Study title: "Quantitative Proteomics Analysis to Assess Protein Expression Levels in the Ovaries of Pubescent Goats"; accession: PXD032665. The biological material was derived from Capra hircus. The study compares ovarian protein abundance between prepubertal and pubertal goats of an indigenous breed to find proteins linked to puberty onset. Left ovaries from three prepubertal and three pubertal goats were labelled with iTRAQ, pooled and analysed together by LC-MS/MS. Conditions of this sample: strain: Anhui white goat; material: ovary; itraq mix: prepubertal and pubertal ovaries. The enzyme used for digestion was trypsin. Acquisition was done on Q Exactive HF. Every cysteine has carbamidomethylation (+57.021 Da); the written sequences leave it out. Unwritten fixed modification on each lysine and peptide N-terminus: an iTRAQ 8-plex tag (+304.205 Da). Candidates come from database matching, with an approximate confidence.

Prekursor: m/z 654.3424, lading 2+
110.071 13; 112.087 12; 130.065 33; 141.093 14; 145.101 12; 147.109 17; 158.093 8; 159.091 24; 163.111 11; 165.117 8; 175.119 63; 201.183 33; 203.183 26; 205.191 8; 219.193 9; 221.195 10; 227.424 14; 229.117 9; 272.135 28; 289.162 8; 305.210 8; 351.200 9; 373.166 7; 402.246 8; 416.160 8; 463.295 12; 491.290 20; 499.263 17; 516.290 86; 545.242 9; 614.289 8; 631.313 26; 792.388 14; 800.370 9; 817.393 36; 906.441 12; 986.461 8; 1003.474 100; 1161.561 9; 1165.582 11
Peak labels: 175.119 (y1); 289.162 (y2); 402.246 (y3); 516.290 (y4); 631.313 (y5); 817.393 (y6); 491.290 (b1); 792.388 (b3); 906.441 (b4); 158.093 (y1-NH3); 272.135 (y2-NH3); 499.263 (y4-NH3); 614.289 (y5-NH3); 800.370 (y6-NH3); 463.295 (a1); 112.087 (immonium R-NH3); 159.091 (immonium W); 305.210 (tag ion)
Candidate sequences:
1) WWDNLNR (secure, 99%)
Modified residues: only the fixed ones
Elemental formula: C53[13C]7H86N17[15N]O15
Precursor mass error: -1.7 ppm
Intensity explained: 51%
Bonds covered: 6 of 6
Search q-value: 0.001